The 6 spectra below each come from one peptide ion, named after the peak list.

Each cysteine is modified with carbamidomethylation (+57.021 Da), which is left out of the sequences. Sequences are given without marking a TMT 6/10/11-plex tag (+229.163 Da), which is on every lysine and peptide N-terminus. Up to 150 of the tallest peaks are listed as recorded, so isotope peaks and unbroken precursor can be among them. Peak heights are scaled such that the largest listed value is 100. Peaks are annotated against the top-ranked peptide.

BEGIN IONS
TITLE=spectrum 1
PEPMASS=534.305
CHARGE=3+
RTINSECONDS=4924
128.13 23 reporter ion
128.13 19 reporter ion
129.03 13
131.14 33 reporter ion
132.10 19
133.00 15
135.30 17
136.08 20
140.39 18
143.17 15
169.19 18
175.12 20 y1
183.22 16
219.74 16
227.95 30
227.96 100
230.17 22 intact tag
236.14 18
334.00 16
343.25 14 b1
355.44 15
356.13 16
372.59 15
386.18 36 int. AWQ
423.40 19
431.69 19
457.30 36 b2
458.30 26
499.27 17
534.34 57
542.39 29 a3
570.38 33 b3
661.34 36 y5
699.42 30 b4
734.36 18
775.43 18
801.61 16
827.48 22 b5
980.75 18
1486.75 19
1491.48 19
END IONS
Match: LNIEQLTAWQR
Match probability: 0.99
Mods: only the fixed ones
Bonds covered: 7 of 10

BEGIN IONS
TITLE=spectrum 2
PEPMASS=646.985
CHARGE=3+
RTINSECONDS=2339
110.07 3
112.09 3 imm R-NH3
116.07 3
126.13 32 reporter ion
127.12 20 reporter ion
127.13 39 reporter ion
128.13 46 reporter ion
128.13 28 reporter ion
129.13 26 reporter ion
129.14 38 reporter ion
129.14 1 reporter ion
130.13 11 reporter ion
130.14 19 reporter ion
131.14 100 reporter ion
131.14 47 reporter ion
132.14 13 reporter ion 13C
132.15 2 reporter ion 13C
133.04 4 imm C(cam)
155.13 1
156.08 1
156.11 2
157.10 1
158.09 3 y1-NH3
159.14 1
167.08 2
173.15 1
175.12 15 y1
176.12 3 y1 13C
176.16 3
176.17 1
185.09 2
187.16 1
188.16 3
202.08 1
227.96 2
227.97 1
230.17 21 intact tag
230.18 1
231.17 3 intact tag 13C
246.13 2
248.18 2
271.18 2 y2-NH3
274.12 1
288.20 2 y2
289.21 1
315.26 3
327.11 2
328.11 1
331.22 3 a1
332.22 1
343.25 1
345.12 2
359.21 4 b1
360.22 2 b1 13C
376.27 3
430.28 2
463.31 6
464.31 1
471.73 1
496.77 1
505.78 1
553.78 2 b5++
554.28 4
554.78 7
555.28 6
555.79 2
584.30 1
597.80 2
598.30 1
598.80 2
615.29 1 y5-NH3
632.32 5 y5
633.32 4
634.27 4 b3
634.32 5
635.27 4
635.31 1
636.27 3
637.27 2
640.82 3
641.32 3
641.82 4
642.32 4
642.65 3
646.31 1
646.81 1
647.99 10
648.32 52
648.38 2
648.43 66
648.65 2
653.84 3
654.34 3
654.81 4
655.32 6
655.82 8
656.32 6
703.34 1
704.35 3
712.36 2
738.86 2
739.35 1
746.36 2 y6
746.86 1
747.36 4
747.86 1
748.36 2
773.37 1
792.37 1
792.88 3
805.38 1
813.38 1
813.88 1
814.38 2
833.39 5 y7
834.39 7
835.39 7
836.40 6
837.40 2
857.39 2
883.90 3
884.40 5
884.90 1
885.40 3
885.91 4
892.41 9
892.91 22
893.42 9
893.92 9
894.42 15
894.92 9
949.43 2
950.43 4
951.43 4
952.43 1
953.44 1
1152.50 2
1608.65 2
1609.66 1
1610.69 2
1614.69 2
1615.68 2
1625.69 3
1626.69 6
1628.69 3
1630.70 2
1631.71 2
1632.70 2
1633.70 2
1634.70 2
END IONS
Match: ECDKDSNPSCLR
Match probability: 0.99
Mods: only the fixed ones
Bonds covered: 7 of 11

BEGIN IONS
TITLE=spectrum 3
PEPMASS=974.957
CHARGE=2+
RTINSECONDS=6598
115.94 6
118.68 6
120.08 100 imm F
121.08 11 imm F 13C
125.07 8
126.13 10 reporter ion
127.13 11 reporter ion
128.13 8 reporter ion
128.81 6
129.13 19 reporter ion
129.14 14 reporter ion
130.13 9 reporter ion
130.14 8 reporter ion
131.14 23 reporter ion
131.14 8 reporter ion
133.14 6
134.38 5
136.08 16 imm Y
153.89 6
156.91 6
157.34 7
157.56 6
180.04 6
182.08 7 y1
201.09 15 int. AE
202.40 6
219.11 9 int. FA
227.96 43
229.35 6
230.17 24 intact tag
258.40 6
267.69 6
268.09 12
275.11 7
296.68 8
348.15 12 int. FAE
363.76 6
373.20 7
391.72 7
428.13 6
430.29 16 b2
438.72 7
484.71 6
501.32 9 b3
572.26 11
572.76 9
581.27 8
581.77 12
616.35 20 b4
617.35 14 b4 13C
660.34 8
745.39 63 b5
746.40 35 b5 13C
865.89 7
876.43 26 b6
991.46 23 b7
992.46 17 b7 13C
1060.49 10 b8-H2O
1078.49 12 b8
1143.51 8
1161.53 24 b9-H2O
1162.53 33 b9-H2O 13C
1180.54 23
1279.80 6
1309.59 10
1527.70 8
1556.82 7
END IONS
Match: SLADEMDSTFAELAGY
Match probability: 0.99
Mods: only the fixed ones
Bonds covered: 8 of 15

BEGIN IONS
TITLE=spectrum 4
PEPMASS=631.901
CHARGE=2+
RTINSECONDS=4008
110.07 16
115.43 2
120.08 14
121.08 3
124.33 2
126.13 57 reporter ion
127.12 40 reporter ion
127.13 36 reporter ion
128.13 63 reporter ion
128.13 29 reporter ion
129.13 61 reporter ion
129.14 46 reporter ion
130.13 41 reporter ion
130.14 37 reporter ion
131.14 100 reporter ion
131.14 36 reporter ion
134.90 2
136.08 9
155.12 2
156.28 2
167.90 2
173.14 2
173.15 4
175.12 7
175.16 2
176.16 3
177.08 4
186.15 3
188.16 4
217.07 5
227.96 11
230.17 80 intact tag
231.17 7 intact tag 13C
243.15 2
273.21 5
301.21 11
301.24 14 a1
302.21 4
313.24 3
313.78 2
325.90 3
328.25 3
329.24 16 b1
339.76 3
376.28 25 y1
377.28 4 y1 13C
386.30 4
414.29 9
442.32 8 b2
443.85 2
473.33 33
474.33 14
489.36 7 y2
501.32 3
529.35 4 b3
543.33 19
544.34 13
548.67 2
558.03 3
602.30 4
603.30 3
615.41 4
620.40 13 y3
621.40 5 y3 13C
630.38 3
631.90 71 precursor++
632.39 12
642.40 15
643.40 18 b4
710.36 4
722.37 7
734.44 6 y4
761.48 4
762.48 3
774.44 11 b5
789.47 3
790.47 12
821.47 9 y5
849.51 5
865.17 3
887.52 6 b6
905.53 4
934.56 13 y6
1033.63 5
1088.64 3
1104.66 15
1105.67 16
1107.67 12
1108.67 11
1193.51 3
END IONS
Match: VLSNMIK
Match probability: 0.99
Mods: only the fixed ones
Bonds covered: 6 of 6

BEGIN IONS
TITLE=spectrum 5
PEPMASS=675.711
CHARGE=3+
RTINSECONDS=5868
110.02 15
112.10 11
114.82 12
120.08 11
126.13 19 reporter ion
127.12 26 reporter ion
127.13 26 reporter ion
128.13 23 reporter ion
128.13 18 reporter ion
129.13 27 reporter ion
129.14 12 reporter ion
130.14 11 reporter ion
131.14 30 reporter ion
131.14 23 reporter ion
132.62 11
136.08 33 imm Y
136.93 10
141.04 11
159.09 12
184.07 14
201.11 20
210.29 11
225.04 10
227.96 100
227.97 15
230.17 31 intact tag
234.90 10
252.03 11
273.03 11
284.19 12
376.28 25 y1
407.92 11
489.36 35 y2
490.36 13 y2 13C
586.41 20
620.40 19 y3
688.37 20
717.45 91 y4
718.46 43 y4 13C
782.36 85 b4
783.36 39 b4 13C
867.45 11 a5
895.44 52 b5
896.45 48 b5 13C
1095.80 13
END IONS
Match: MYEELLNSVPMLK
Match probability: 0.99
Mods: only the fixed ones
Bonds covered: 6 of 12

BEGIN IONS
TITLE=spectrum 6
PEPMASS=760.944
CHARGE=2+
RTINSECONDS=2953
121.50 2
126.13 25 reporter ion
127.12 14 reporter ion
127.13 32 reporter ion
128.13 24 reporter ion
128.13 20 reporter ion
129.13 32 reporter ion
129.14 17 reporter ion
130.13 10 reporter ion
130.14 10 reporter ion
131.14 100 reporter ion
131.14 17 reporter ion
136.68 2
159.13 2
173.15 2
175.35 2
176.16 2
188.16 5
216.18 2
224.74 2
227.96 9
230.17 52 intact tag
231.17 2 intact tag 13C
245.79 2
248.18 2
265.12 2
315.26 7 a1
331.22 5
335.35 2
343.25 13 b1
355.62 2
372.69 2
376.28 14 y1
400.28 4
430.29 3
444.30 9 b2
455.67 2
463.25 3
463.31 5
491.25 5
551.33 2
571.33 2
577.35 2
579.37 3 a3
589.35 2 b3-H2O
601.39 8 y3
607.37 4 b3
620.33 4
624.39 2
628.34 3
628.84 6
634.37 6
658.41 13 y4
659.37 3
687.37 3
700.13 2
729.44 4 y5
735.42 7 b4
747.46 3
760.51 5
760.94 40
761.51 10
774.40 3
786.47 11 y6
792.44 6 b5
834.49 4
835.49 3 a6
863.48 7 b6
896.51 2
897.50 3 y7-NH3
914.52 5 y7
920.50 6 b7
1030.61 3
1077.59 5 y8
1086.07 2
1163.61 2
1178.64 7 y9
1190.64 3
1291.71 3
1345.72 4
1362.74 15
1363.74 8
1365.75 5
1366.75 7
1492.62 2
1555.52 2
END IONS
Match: ITYQGAGPQK
Match probability: 0.99
Mods: only the fixed ones
Bonds covered: 8 of 9

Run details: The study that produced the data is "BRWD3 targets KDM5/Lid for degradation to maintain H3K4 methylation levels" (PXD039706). Sample from Drosophila melanogaster. Conditions of this sample: material: embryos; time: 18-24 h after egg laying; extract: anti-HA immunoprecipitation; mixed conditions: BRWD3-HA IP and Oregon-R control IP, 3 replicates each. The protease here was trypsin. Data were collected with HCD fragmentation on Orbitrap Fusion.